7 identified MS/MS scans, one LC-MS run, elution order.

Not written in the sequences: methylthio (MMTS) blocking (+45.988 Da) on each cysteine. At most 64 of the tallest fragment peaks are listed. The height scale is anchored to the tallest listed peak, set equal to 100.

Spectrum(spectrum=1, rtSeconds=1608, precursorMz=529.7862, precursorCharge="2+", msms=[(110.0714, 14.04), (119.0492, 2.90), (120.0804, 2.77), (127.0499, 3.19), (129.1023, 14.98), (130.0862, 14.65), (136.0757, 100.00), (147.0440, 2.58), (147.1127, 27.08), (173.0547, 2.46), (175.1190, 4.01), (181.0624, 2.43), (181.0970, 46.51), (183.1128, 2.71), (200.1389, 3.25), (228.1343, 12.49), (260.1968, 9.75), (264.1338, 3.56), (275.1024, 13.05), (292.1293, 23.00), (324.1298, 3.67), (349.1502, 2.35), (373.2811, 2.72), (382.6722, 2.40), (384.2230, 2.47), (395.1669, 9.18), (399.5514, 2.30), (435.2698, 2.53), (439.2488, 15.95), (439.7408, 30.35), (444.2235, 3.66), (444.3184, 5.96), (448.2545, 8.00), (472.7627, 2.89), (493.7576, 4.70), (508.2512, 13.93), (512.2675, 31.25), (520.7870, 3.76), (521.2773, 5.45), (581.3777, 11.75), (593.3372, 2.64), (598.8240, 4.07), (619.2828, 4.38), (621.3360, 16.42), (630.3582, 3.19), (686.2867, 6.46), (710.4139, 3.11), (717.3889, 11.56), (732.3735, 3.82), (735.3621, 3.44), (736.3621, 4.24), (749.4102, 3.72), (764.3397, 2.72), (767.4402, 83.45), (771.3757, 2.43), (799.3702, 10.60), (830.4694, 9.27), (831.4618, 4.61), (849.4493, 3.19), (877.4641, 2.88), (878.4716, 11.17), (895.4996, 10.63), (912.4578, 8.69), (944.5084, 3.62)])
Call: YQGEHALLK, 99%
Matched peaks:
147.1127 → y1
260.1968 → y2
373.2811 → y3
444.3184 → y4
581.3777 → y5
710.4139 → y6
767.4402 → y7
384.2230 → y7^2
895.4996 → y8
448.2545 → y8^2
292.1293 → b2
349.1502 → b3
686.2867 → b6
799.3702 → b7
912.4578 → b8
129.1023 → y1-H2O
130.0862 → y1-NH3
878.4716 → y8-NH3
439.2488 → y8-H2O^2
439.7408 → y8-NH3^2
275.1024 → b2-NH3
264.1338 → a2
771.3757 → a7
521.2773 → precursor-NH3^2
324.1298 → internal GEH
395.1669 → internal GEHA
435.2698 → internal HALL
110.0714 → imm(H)
136.0757 → imm(Y)

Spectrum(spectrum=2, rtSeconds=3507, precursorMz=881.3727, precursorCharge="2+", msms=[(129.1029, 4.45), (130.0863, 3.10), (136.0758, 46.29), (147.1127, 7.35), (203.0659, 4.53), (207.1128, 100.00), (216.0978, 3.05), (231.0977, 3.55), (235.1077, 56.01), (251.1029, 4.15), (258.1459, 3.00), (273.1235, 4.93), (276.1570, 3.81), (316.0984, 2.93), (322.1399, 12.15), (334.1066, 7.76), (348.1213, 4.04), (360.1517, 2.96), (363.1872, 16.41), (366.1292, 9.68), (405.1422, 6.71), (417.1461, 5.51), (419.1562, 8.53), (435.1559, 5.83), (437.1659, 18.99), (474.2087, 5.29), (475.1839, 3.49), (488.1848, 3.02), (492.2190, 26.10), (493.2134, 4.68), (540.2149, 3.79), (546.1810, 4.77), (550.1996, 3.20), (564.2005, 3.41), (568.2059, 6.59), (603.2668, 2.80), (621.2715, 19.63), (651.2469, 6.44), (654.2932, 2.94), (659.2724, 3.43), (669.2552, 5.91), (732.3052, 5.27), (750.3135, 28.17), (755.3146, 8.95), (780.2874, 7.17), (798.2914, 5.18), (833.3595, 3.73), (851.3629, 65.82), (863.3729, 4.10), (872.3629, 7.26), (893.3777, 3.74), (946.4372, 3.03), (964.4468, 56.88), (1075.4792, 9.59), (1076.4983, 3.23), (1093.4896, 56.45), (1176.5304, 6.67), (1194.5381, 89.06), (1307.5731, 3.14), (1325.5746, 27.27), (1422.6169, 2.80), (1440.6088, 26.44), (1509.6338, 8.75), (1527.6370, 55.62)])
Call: AYSDMTELTEEESEK, 99%
Matched peaks:
147.1127 → y1
276.1570 → y2
363.1872 → y3
621.2715 → y5
750.3135 → y6
851.3629 → y7
964.4468 → y8
1093.4896 → y9
1194.5381 → y10
1325.5746 → y11
1440.6088 → y12
1527.6370 → y13
235.1077 → b2
322.1399 → b3
437.1659 → b4
568.2059 → b5
669.2552 → b6
798.2914 → b7
129.1029 → y1-H2O
130.0863 → y1-NH3
258.1459 → y2-H2O
603.2668 → y5-H2O
732.3052 → y6-H2O
833.3595 → y7-H2O
946.4372 → y8-H2O
474.2087 → y8-NH3^2
1075.4792 → y9-H2O
1176.5304 → y10-H2O
1307.5731 → y11-H2O
654.2932 → y11-H2O^2
1509.6338 → y13-H2O
755.3146 → y13-H2O^2
419.1562 → b4-H2O
550.1996 → b5-H2O
651.2469 → b6-H2O
780.2874 → b7-H2O
893.3777 → b8-H2O
207.1128 → a2
540.2149 → a5
872.3629 → precursor-H2O^2
203.0659 → internal SD
231.0977 → internal TE
251.1029 → internal YS
316.0984 → internal SDM-H2O
334.1066 → internal SDM
348.1213 → internal DMT
366.1292 → internal YSD
435.1559 → internal SDMT
136.0758 → imm(Y)

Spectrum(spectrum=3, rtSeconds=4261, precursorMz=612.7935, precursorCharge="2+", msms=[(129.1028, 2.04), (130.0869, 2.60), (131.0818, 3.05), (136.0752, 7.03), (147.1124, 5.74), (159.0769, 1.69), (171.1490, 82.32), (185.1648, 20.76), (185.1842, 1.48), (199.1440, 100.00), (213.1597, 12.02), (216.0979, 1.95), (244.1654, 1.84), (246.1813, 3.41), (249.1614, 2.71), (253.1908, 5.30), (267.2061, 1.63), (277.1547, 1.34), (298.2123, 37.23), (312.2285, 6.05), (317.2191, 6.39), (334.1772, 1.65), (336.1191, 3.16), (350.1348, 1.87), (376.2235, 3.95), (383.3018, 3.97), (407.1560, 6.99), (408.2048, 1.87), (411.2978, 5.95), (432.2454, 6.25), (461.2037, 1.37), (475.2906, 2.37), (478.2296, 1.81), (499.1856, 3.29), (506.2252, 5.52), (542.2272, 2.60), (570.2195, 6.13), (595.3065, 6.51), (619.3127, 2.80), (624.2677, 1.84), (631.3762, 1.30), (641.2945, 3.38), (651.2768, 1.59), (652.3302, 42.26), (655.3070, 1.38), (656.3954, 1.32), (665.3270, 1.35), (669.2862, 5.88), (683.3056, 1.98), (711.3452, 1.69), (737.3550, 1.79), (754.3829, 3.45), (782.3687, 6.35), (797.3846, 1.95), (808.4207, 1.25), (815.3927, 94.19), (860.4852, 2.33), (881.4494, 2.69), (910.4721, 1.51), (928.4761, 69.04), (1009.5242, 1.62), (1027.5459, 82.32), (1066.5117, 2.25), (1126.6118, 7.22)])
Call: SAGCGFTTPLPK, 90%
Matched peaks:
147.1124 → y1
244.1654 → y2
656.3954 → y6
860.4852 → y8
1066.5117 → y10
159.0769 → b2
216.0979 → b3
129.1028 → y1-H2O
130.0869 → y1-NH3
131.0818 → a2
Probably co-isolated: VVVLYGYDAVK, 2+, precursor 613.35. Ions: b2 199.1440, y2 246.1813, b3 298.2123, y3 317.2191, b4 411.2978, y4 432.2454, y5 595.3065, y6 652.3302, y7 815.3927, y8 928.4761, y9 1027.5459, y10 1126.6118

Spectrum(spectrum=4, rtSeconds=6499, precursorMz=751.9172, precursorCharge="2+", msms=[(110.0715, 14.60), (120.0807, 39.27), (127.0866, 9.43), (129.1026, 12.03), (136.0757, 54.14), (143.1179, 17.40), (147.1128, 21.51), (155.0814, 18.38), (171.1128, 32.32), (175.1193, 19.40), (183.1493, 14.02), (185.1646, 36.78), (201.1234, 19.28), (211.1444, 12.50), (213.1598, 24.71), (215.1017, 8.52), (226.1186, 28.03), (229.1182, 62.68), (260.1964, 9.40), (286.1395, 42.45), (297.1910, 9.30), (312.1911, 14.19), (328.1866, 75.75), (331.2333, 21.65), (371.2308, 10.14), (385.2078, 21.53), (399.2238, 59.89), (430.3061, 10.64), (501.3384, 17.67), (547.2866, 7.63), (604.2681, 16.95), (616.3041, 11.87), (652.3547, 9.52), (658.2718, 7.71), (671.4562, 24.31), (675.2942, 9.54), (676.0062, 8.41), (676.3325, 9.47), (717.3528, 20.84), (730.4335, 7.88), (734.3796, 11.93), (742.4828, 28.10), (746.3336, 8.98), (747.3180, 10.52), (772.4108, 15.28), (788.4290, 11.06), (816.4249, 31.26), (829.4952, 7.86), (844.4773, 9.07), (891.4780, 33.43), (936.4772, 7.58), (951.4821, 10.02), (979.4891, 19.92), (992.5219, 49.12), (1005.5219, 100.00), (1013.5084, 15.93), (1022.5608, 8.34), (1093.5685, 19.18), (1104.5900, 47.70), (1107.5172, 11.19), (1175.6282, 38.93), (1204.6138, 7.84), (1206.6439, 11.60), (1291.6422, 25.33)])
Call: IDVAVNCAGIAVAIK, 90%
Matched peaks:
147.1128 → y1
260.1964 → y2
331.2333 → y3
430.3061 → y4
501.3384 → y5
742.4828 → y8
891.4780 → y9
1005.5219 → y10
1104.5900 → y11
1175.6282 → y12
229.1182 → b2
328.1866 → b3
399.2238 → b4
129.1026 → y1-H2O
201.1234 → a2
371.2308 → a4
143.1179 → internal VA-CO
171.1128 → internal VA
215.1017 → internal DV
286.1395 → internal DVA
385.2078 → internal DVAV

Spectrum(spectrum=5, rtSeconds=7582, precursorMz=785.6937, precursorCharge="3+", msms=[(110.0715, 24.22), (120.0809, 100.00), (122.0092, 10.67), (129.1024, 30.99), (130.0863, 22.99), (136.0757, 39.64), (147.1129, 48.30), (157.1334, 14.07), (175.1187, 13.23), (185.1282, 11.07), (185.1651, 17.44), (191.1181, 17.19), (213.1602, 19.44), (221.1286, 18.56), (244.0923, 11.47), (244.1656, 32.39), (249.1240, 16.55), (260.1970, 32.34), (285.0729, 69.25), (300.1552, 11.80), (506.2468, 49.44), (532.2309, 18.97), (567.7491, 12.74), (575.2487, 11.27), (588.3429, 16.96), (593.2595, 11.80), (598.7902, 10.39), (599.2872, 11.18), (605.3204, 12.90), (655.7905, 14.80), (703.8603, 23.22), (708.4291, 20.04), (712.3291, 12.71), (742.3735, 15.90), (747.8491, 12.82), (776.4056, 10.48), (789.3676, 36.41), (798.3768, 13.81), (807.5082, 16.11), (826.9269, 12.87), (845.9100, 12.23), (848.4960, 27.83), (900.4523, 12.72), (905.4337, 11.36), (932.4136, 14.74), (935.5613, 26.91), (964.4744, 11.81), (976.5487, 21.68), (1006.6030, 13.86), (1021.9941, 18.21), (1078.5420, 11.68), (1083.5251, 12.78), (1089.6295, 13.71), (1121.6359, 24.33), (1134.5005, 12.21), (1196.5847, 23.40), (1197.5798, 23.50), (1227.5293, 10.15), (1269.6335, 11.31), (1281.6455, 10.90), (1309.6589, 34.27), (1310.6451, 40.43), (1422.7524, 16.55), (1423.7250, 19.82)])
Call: CYDQFFVHWDLLHVPCLK, 99%
Matched peaks:
147.1129 → y1
260.1970 → y2
506.2468 → y4
605.3204 → y5
742.3735 → y6
1269.6335 → y10
703.8603 → y11^2
826.9269 → y13^2
900.4523 → y14^2
964.4744 → y15^2
1021.9941 → y16^2
129.1024 → y1-H2O
130.0863 → y1-NH3
122.0092 → a1
285.0729 → a2
110.0715 → imm(H)
120.0809 → imm(F)
136.0757 → imm(Y)

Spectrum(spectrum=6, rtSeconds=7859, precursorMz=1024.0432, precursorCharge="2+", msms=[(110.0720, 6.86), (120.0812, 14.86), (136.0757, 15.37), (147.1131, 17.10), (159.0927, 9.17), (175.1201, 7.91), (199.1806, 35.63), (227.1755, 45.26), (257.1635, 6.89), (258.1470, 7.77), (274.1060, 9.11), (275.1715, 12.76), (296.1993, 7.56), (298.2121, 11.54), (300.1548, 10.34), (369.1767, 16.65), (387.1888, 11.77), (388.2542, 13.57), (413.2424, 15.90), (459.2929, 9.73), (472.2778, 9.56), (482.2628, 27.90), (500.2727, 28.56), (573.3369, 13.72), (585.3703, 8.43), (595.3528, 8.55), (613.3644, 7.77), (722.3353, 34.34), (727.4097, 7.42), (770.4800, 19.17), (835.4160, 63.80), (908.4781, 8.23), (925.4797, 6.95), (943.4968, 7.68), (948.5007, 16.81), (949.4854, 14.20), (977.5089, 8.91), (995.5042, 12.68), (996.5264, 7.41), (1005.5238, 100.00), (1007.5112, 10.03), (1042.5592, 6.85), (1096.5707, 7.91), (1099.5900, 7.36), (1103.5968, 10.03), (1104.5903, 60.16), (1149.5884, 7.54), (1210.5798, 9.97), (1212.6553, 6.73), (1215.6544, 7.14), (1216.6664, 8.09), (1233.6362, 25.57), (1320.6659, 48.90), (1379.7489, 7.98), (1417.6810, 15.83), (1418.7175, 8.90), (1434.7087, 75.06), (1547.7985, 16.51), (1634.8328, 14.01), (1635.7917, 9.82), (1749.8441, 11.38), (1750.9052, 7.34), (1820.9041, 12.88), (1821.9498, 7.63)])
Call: ILADSINSEVGILCNALQK, 90%
Matched peaks:
147.1131 → y1
275.1715 → y2
388.2542 → y3
459.2929 → y4
573.3369 → y5
722.3353 → y6
835.4160 → y7
948.5007 → y8
1005.5238 → y9
1104.5903 → y10
1233.6362 → y11
1320.6659 → y12
1434.7087 → y13
1547.7985 → y14
1634.8328 → y15
1749.8441 → y16
1820.9041 → y17
227.1755 → b2
298.2121 → b3
413.2424 → b4
500.2727 → b5
613.3644 → b6
727.4097 → b7
1212.6553 → b12
257.1635 → y2-H2O
258.1470 → y2-NH3
1417.6810 → y13-NH3
482.2628 → b5-H2O
595.3528 → b6-H2O
199.1806 → a2
472.2778 → a5
274.1060 → internal ADS
300.1548 → internal LAD
387.1888 → internal LADS

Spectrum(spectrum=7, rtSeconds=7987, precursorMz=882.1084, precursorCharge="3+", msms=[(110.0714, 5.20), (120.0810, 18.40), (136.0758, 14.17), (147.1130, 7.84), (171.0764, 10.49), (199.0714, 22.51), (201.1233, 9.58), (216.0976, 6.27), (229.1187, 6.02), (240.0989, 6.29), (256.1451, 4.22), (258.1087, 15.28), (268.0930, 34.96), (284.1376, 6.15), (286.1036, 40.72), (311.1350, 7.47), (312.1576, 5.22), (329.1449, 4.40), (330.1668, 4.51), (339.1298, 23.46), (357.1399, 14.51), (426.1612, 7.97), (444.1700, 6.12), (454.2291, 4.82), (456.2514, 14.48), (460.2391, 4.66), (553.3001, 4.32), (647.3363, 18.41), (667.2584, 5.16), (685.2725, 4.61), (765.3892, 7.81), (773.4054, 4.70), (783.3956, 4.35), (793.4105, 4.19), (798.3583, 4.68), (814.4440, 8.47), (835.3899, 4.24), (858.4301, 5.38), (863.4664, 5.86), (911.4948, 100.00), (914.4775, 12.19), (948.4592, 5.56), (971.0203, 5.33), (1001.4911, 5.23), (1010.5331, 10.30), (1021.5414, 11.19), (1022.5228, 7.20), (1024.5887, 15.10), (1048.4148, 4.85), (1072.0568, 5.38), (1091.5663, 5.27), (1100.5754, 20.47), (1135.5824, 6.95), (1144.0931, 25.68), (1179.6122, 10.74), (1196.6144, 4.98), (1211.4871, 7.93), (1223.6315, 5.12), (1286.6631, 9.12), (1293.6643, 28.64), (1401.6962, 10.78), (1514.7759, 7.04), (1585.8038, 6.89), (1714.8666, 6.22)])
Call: DLTYQVDMASQVPWFEQLAQFK, 90%
Matched peaks:
147.1130 → y1
863.4664 → y7
1010.5331 → y8
1196.6144 → y9
1293.6643 → y10
647.3363 → y10^2
229.1187 → b2
330.1668 → b3
835.3899 → b7
312.1576 → b3-H2O
201.1233 → a2
120.0810 → imm(F)
136.0758 → imm(Y)

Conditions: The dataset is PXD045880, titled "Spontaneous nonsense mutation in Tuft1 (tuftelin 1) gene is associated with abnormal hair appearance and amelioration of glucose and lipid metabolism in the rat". Taxon: Rattus norvegicus. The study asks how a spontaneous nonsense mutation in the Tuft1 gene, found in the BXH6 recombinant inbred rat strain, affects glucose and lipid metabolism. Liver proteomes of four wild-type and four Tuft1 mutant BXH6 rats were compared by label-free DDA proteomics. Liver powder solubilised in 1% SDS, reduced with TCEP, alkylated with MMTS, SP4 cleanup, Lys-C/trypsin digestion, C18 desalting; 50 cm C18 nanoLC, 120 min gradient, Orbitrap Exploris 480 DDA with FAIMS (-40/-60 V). Digestion of the proteins employed trypsin. Note that the data were acquired on Orbitrap Exploris 480 with HCD fragmentation.